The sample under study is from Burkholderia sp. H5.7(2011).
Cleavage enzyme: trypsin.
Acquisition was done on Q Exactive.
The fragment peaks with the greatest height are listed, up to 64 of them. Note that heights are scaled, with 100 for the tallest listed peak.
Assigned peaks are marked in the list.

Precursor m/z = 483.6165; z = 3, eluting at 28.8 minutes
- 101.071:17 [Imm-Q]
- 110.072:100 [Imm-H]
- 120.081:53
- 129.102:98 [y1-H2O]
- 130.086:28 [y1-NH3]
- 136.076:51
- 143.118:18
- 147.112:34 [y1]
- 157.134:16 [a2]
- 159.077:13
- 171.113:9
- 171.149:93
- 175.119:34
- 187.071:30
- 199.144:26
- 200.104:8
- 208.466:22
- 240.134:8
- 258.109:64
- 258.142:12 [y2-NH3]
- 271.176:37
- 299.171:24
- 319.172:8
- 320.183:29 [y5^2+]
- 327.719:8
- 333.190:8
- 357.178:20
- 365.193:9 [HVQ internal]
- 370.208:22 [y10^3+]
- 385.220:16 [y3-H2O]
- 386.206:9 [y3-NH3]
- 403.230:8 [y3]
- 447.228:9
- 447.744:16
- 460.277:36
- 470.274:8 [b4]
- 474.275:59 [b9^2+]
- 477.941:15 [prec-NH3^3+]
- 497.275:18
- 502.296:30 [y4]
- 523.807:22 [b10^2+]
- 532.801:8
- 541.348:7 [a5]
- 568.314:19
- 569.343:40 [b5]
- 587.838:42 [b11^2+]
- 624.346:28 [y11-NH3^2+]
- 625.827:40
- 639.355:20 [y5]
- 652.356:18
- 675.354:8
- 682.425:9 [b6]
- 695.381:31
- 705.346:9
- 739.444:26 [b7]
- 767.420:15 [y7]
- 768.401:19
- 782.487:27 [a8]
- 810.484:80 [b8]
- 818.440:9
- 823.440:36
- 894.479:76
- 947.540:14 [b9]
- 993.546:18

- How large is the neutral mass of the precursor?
  The expression (m/z − 1.00728) × 3 evaluates to 1447.828 Da.

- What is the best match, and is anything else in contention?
    ALREVLGAHVQQK, 99%